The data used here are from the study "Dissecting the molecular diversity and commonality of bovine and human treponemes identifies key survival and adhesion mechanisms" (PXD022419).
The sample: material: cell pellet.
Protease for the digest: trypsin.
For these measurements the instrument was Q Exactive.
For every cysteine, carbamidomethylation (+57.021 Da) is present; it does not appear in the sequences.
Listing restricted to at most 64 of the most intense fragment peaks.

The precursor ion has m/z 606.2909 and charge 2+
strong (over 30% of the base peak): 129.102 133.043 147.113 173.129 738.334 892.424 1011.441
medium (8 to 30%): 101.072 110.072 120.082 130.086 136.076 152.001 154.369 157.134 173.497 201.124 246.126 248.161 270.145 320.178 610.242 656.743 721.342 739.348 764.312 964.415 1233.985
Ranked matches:
* SLCIPQQDTK plus a sodium ion in place of a proton (+21.982 Da), site not determined [weak]
Precursor neutral mass: 1210.567 Da
Labelled peaks:
imm(Q)	101.07
y1-H2O	129.10
y1-NH3	130.09
imm(C(cam))	133.04
y1	147.11
a2	173.13
b2	201.12
y2	248.16
y6	738.33
b8	964.42
y8	1011.44